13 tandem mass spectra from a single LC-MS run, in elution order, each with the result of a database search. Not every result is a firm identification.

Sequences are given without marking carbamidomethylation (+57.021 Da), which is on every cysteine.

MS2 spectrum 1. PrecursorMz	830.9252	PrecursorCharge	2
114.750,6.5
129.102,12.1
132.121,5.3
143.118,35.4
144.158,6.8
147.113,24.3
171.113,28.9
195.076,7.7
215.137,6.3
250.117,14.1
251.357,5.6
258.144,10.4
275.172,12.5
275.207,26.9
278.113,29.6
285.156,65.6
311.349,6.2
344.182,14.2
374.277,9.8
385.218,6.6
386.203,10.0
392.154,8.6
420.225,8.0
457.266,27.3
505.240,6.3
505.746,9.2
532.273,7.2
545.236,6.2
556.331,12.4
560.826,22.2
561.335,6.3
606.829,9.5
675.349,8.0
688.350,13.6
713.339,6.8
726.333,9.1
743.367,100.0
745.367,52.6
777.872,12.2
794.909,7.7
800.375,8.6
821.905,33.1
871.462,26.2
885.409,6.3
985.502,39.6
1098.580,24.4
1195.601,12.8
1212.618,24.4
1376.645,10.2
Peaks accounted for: 129.102 y1-H2O | 143.118 a2 | 147.113 y1 | 171.113 b2 | 250.117 int NY-CO | 258.144 y2-NH3 | 275.172 y2 | 278.113 int NY | 285.156 b3 | 385.218 y3-H2O | 386.203 y3-NH3 | 392.154 int NYN | 505.240 int NYNL | 532.273 y4 | 545.236 b5-NH3 | 606.829 y10^2 | 675.349 b6 | 688.350 y11^2 | 726.333 y6-NH3 | 743.367 y6 | 745.367 y12^2 | 794.909 y13^2 | 821.905 p-NH3^2 | 871.462 y7 | 985.502 y8 | 1098.580 y9 | 1195.601 y10-NH3 | 1212.618 y10
Peptide: AVNYNLNKPNEQQK via the M+1 peak
How sure: 0.99
Modifications: none
Order not fixed by the main ion series: P9-N10, E11-Q12

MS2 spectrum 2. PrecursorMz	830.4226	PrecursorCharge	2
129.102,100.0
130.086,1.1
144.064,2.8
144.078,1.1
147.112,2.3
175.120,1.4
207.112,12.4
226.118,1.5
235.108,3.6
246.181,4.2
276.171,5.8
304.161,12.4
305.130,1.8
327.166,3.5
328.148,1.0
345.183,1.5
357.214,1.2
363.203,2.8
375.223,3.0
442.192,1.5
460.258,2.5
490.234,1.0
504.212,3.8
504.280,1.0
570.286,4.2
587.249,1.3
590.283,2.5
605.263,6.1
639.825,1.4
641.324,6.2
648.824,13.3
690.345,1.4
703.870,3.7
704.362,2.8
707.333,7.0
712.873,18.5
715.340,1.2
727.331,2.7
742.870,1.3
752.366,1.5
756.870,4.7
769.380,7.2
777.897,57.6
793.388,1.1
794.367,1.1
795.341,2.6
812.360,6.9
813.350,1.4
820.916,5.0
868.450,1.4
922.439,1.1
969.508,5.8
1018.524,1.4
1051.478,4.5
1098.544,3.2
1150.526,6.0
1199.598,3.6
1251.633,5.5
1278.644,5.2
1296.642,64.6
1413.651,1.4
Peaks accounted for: 129.102 y1-H2O | 130.086 y1-NH3 | 147.112 y1 | 207.112 a2 | 235.108 b2 | 246.181 y2 | 276.171 int FK | 328.148 int PTE | 357.214 y3-H2O | 363.203 b3 | 375.223 y3 | 460.258 b4 | 639.825 y11-H2O^2 | 641.324 y5 | 648.824 y11^2 | 690.345 b6 | 703.870 y12-H2O^2 | 704.362 y12-NH3^2 | 707.333 b12^2 | 712.873 y12^2 | 752.366 y6-NH3 | 756.870 b13^2 | 769.380 y6 | 777.897 y13-NH3^2 | 820.916 p-H2O^2 | 868.450 y7 | 969.508 y8 | 1018.524 b9 | 1098.544 y9 | 1199.598 y10 | 1278.644 y11-H2O | 1296.642 y11 | 1413.651 b12
Peptide: SFKPTETVQHEEVK via the M+1 peak
How sure: 0.99
Modifications: none
Order not fixed by the main ion series: S1-F2, H10-E11

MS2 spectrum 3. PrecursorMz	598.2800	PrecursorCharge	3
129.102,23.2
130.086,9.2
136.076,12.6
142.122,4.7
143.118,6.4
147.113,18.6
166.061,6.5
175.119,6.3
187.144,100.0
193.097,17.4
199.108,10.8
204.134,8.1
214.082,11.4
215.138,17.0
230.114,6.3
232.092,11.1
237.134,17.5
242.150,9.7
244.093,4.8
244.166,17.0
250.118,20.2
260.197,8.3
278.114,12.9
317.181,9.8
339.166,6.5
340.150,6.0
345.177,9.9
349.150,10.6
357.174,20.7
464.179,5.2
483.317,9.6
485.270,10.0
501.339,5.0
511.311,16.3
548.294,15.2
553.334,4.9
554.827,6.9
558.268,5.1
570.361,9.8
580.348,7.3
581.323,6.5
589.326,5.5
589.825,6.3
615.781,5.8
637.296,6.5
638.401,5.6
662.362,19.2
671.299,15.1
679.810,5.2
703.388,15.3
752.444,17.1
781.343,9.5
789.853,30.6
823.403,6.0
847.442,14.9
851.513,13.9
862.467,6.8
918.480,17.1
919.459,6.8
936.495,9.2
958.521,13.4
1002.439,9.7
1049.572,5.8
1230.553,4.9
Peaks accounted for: 129.102 y1-H2O | 130.086 y1-NH3 | 136.076 Y immonium | 147.113 y1 | 187.144 a2 | 204.134 y2 | 215.138 b2 | 244.166 a3 | 349.150 int GYQ | 357.174 int QDI | 464.179 int GYQD | 558.268 y10^2 | 615.781 y11^2 | 637.296 y6 | 671.299 y12-NH3^2 | 679.810 y12^2 | 781.343 y14-NH3^2 | 789.853 y14^2 | 1002.439 y9 | 1230.553 y11
Peptide: TIGYQDINNHACTTGK
How sure: 0.99
Modifications: only the fixed ones
Order not fixed by the main ion series: T1-I2, G3-Y4, N8-H10, A11-T14

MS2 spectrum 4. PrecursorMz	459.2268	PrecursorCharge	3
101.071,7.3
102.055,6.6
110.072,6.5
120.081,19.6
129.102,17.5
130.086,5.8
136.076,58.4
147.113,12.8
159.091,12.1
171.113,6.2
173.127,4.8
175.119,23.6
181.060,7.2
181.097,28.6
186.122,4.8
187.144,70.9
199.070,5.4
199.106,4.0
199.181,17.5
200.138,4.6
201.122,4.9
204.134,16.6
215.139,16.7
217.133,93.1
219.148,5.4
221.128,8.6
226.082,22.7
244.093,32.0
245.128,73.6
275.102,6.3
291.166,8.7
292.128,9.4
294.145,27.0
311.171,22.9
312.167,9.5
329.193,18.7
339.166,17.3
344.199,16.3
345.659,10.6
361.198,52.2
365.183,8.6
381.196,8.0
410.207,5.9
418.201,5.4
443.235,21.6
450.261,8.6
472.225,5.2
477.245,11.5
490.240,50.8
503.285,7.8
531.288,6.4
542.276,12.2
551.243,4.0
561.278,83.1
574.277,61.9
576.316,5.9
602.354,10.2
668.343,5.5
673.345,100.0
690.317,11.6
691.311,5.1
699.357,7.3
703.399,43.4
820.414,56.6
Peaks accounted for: 101.071 Q immonium | 110.072 H immonium | 129.102 y1-H2O | 130.086 y1-NH3 | 136.076 Y immonium | 147.113 y1 | 159.091 W immonium | 186.122 y2-H2O | 204.134 y2 | 275.102 b2-NH3 | 292.128 b2 | 472.225 b4-H2O | 542.276 y9^2 | 699.357 y6
Peptide: YQPTWHCVVGK via the M+1 peak
How sure: 0.75
Close rivals: none of these, probability 0.25

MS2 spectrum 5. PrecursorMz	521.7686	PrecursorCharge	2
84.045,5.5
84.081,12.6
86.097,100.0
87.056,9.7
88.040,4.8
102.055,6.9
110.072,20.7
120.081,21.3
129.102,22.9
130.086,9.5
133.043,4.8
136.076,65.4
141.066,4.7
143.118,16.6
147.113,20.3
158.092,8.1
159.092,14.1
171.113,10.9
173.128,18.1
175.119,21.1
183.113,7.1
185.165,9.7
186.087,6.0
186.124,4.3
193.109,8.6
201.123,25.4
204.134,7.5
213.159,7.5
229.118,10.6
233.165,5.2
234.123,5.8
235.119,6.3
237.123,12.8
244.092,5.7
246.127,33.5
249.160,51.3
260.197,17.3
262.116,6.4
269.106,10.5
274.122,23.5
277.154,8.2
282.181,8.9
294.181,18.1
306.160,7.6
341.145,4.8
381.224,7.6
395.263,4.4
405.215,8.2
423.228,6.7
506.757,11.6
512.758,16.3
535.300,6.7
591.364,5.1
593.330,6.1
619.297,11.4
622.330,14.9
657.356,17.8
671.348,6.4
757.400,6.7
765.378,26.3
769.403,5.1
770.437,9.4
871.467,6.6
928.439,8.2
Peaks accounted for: 84.045 E-H2O immonium | 84.081 K-NH3 immonium | 86.097 L/I immonium | 88.040 D immonium | 102.055 E immonium | 120.081 F immonium | 129.102 y1-H2O | 130.086 y1-NH3 | 136.076 Y immonium | 143.118 int AV-CO | 147.113 y1 | 171.113 int AV | 201.123 int VE-CO | 229.118 int VE | 244.092 int GDA | 249.160 a2 | 277.154 b2 | 294.181 y2 | 405.215 y3-H2O | 423.228 y3 | 512.758 p-NH3^2 | 593.330 y5 | 765.378 y7 | 928.439 y8
Peptide: LYGDAVEFK via the M+1 peak
How sure: 0.99
Modifications: none
Order not fixed by the main ion series: G3-D4, A5-V6

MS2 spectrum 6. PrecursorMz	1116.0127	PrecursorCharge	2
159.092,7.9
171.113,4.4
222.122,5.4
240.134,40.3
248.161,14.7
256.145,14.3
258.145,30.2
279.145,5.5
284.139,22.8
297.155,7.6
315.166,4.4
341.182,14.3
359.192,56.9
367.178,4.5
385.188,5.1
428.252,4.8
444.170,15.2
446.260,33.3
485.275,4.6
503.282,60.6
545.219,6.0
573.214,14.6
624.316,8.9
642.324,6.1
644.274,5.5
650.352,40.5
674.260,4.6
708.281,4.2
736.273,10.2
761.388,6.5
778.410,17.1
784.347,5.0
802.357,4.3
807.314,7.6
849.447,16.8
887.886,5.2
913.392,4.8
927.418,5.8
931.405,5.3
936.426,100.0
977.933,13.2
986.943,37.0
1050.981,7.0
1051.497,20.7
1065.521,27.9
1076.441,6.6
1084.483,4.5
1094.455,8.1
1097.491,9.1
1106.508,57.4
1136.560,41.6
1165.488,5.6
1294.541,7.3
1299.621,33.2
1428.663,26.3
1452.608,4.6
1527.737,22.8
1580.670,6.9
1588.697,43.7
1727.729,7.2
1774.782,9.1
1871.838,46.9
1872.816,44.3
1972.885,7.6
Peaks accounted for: 159.092 W immonium | 240.134 b2-H2O | 248.161 y2 | 256.145 int PW-CO | 258.145 b2 | 284.139 int PW | 341.182 b3-H2O | 359.192 b3 | 367.178 int TPW-H2O | 385.188 int TPW | 428.252 y4-H2O | 444.170 int PWC | 446.260 y4 | 485.275 y5-H2O | 503.282 y5 | 545.219 int TPWC | 573.214 int PWCE | 624.316 b5-H2O | 642.324 b5 | 650.352 y6 | 736.273 int PWCEY | 761.388 y7-NH3 | 778.410 y7 | 784.347 b6-H2O | 802.357 b6 | 807.314 int PWCEYA | 849.447 y8 | 887.886 y15^2 | 913.392 b7-H2O | 927.418 y16-H2O^2 | 931.405 b7 | 936.426 y16^2 | 977.933 y17-H2O^2 | 986.943 y17^2 | 1050.981 y18^2 | 1065.521 y10 | 1076.441 b8-H2O | 1094.455 b8 | 1106.508 p-H2O^2 | 1136.560 y11 | 1165.488 b9 | 1294.541 b10 | 1299.621 y12 | 1428.663 y13 | 1452.608 b12 | 1580.670 b13 | 1588.697 y14 | 1727.729 b14 | 1774.782 y15 | 1871.838 y16 | 1972.885 y17
Peptide: EKTPWCEYAESAQFGPTTK via the M+1 peak
How sure: 0.99
Modifications: only the fixed ones
Order not fixed by the main ion series: P16-T17, T18-K19

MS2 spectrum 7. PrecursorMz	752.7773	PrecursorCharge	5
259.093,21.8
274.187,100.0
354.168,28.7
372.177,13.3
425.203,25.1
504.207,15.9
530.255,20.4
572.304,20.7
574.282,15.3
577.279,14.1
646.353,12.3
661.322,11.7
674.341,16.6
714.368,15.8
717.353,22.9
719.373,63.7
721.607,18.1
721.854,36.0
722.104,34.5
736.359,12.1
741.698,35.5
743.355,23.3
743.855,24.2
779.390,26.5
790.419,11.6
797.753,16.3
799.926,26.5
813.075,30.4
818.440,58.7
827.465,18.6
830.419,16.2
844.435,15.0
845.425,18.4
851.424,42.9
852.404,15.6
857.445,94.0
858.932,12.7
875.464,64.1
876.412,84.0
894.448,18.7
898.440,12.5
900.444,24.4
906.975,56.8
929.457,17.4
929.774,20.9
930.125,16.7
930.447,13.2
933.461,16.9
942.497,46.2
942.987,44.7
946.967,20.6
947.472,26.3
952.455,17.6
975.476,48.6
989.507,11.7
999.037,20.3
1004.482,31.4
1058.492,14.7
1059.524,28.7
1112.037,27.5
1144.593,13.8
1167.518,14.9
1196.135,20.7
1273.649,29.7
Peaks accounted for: 274.187 y2 | 572.304 b5 | 661.322 b12^2 | 719.373 b6 | 741.698 y21^3 | 779.390 y22^3 | 813.075 y23^3 | 818.440 b7 | 851.424 y24^3 | 857.445 b8-H2O | 875.464 b8 | 876.412 y8 | 898.440 y16^2 | 900.444 y25^3 | 929.457 y26^3 | 933.461 b18^2 | 946.967 y17^2 | 947.472 y17^2 13C | 975.476 y18^2 | 1059.524 y20-H2O^2 | 1112.037 y21^2 | 1167.518 y10
Peptide: KLQSDFVGPSFDTISSVGPHGAIIHYQPSDSTDVR via the M+2 peak
How sure: 0.99
Modifications: none
Order not fixed by the main ion series: K1-D5, S15-V17, H20-H25, Y26-Q27, P28-D33, V34-R35

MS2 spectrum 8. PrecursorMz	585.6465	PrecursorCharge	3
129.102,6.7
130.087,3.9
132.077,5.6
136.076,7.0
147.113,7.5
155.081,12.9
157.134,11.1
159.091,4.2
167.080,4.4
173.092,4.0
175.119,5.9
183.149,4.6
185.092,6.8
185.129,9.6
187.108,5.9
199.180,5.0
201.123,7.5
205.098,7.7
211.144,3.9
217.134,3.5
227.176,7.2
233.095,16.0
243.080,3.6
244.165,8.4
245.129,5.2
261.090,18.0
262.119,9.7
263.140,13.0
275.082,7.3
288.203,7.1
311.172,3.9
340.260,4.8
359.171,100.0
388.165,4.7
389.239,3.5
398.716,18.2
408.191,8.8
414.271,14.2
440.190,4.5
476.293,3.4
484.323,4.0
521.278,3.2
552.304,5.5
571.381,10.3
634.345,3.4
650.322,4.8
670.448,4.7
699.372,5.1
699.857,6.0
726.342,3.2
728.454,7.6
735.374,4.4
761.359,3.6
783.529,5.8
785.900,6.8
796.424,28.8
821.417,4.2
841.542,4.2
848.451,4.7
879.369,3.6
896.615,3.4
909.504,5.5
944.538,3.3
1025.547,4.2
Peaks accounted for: 129.102 y1-H2O | 130.087 y1-NH3 | 147.113 y1 | 157.134 a2 | 185.129 b2 | 414.271 y4 | 634.345 y11^2 | 699.857 y12^2 | 735.374 y13^2 | 785.900 y14^2 | 821.417 y15^2 | 1025.547 y9
Peptide: IATAMEIEHTLMPGLK
How sure: 0.90
Modifications: none
Peptide ends: one end was not made by the enzyme
Order not fixed by the main ion series: E6-I7, E8-M12, P13-L15

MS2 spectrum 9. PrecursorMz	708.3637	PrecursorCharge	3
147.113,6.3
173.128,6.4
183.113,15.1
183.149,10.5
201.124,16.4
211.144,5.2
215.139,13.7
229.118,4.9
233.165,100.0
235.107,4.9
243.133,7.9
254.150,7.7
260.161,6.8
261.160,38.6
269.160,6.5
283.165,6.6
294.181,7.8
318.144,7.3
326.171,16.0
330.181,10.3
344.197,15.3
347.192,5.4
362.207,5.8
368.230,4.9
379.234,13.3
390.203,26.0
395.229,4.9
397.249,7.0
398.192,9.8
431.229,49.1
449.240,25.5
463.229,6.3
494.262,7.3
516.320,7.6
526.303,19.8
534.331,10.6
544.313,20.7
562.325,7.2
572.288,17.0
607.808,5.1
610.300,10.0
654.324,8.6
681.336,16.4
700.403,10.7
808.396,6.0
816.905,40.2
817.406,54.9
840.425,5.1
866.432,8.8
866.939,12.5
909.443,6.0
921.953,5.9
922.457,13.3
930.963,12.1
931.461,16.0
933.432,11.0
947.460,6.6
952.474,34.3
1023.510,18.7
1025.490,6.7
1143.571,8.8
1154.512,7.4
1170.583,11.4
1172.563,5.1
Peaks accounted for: 147.113 y1 | 233.165 a2 | 261.160 b2 | 294.181 y2 | 326.171 int EVP | 362.207 a3 | 390.203 b3 | 395.229 y3 | 463.229 int PLDH | 610.300 int PLDHF | 654.324 y12^2 | 681.336 int PLDHFA | 808.396 y15-NH3^2 | 816.905 y15^2 | 817.406 y15^2 13C | 866.432 y16^2 | 866.939 y16^2 13C | 921.953 y17-H2O^2 | 922.457 y17-H2O^2 13C | 930.963 y17^2 | 931.461 y17^2 13C | 952.474 y9 | 1023.510 y10 | 1170.583 y11
Peptide: FIEVPLDHFAPSTGSQTFK via the M+2 peak
How sure: 0.99
Modifications: none
Order not fixed by the main ion series: F1-I2, P5-D7, P11-Q16

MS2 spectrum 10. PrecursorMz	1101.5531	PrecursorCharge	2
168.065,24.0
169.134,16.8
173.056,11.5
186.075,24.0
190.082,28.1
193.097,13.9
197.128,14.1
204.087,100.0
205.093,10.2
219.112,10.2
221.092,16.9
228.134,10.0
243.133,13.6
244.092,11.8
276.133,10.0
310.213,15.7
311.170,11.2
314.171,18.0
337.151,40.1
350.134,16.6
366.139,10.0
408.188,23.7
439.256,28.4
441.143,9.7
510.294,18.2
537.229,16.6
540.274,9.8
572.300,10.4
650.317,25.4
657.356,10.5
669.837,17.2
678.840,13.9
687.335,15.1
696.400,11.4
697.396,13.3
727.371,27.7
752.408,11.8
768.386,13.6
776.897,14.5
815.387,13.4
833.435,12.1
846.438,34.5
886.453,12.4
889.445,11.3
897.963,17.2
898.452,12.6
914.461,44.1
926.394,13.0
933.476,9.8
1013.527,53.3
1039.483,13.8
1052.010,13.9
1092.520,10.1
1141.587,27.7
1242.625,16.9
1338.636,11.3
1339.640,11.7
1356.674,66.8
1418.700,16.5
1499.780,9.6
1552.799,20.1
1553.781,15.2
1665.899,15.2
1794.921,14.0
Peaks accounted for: 169.134 int PV-CO | 173.056 y2-NH3 | 190.082 y2 | 197.128 int PV | 219.112 int AF | 228.134 int NL | 243.133 int LE | 244.092 int DQ | 276.133 int AFG | 310.213 int PVL | 311.170 int NPV | 314.171 int LEA | 337.151 y3 | 408.188 y4 | 439.256 int PVLE | 510.294 int PVLEA | 537.229 y5 | 572.300 b5 | 650.317 y6 | 669.837 b12-H2O^2 | 678.840 b12^2 | 687.335 b6 | 727.371 b13^2 | 768.386 b14-NH3^2 | 776.897 b14^2 | 815.387 b7 | 833.435 b15^2 | 846.438 y8 | 889.445 b16-NH3^2 | 897.963 b16^2 | 914.461 b8 | 933.476 b17^2 | 1013.527 b9 | 1141.587 b10 | 1242.625 b11 | 1339.640 b12-NH3 | 1356.674 b12 | 1552.799 b14 | 1665.899 b15 | 1794.921 b16
Peptide: KSNLEDQVVQTNPVLEAFGN
How sure: 0.99
Modifications: none
Peptide ends: one end was not made by the enzyme
Order not fixed by the main ion series: K1-E5, G19-N20

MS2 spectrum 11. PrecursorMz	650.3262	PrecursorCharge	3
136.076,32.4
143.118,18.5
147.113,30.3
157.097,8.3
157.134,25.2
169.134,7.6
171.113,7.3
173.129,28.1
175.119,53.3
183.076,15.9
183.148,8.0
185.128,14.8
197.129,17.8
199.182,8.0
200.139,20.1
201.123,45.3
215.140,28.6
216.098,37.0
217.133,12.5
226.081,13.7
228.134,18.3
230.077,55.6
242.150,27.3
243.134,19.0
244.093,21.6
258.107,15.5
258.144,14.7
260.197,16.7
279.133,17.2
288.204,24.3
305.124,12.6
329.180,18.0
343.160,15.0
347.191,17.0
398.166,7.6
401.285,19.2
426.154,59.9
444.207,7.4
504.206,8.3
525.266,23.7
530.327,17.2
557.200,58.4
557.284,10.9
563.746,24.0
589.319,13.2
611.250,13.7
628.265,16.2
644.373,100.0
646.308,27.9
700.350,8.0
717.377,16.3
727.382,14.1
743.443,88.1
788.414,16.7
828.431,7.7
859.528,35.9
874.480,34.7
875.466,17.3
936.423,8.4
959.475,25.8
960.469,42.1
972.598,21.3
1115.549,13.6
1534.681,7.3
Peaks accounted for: 147.113 y1 | 230.077 b2 | 244.093 int GDA | 258.144 y2-H2O | 329.180 y3-H2O | 343.160 b3 | 347.191 y3 | 444.207 b4 | 504.206 int PSFGD | 525.266 b5-H2O | 589.319 y5 | 646.308 y12^2 | 700.350 y6-NH3 | 717.377 y6 | 788.414 y7 | 960.469 y9
Peptide: DNLTVLPSFGDAQEIAEK via the M+2 peak
How sure: 0.90
Modifications: none
Order not fixed by the main ion series: D1-N2, V5-L6, P7-F9, G10-D11, E14-I15, A16-E17

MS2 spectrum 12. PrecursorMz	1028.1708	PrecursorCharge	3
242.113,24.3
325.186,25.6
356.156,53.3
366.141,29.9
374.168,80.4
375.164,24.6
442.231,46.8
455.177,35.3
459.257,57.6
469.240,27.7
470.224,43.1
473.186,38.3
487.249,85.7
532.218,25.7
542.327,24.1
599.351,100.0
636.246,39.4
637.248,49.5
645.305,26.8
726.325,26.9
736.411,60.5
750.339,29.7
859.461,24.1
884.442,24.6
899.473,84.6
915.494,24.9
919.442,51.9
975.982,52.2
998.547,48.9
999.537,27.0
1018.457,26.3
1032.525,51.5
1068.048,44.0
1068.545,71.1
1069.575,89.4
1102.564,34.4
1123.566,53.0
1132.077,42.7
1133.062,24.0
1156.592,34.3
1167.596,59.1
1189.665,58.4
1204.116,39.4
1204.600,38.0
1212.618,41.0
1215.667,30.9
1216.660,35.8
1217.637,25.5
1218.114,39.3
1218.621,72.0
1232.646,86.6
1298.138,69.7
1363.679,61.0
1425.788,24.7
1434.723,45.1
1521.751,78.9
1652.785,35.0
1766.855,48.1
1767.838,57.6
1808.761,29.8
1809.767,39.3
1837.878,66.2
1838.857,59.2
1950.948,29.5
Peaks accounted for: 242.113 b3-H2O | 356.156 b4-H2O | 374.168 b4 | 459.257 a5 | 469.240 b5-H2O | 470.224 b5-NH3 | 487.249 b5 | 542.327 y5 | 599.351 y6 | 736.411 y7 | 899.473 y8 | 919.442 y17^2 | 975.982 y18^2 | 998.547 y9 | 1018.457 b10 | 1032.525 y19^2 | 1068.048 y20^2 | 1068.545 y20^2 13C | 1069.575 y10 | 1123.566 y21-NH3^2 | 1132.077 y21^2 | 1167.596 y22^2 | 1218.114 y23^2 | 1218.621 y23^2 13C | 1232.646 y11 | 1298.138 y24^2 | 1363.679 y12 | 1434.723 y13 | 1521.751 y14 | 1652.785 y15 | 1766.855 y16 | 1837.878 y17 | 1950.948 y18
Peptide: ATSNICTAQALLANMSAMYAVYHGPQGLK via the M+1 peak
How sure: 0.99
Modifications: only the fixed ones
Order not fixed by the main ion series: A1-N4, P25-K29

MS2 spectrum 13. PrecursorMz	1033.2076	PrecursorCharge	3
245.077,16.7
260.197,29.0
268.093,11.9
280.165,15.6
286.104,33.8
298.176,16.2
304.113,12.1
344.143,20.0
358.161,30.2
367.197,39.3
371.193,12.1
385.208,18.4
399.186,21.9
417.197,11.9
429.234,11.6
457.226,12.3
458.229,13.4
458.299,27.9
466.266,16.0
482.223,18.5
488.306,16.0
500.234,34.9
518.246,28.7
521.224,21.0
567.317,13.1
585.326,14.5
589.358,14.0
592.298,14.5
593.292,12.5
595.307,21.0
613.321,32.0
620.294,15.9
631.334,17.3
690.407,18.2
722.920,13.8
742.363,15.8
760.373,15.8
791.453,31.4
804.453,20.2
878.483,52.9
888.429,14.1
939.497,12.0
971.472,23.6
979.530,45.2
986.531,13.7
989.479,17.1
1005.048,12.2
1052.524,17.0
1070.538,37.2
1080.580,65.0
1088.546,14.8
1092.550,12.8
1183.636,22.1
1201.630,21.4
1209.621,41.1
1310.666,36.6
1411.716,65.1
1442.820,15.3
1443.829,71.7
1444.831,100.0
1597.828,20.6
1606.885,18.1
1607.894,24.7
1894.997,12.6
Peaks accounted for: 260.197 y2 | 280.165 int PTV-H2O | 286.104 b3-H2O | 298.176 int PTV | 304.113 b3 | 371.193 int LEQ | 385.208 int PTVS | 399.186 b4-H2O | 417.197 b4 | 488.306 y4 | 500.234 b5-H2O | 518.246 b5 | 585.326 int PTVSVT | 589.358 y5 | 613.321 b6-H2O | 631.334 b6 | 690.407 y6 | 742.363 b7-H2O | 760.373 b7 | 791.453 y7 | 878.483 y8 | 888.429 b8 | 971.472 b9-H2O | 979.530 y9 | 989.479 b9 | 1070.538 b10-H2O | 1080.580 y10 | 1088.546 b10 | 1201.630 b11 | 1209.621 y11 | 1310.666 y12 | 1411.716 y13 | 1597.828 y15 | 1894.997 y18
Peptide: DSTLTLEQTVLPTVSVTTETTSTTTDILK via the M+2 peak
How sure: 0.99
Modifications: none
Order not fixed by the main ion series: D1-T3, P12-V14, S15-V16, D26-I27, L28-K29

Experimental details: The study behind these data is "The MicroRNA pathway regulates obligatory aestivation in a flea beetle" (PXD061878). Origin (species): Psylliodes chrysocephalus. Whole bodies of four females pooled, urea/thiourea extraction, chloroform/methanol precipitation, trypsin digestion in RapiGest, C18 StageTip cleanup; nano-LC reversed phase on Q Exactive HF, data-dependent top-10 HCD, label-free quantification in MaxQuant. Conditions of this sample: material: whole body, adult females (pool of 4). Peptides were produced with trypsin as the protease. Fragmentation was carried out by HCD.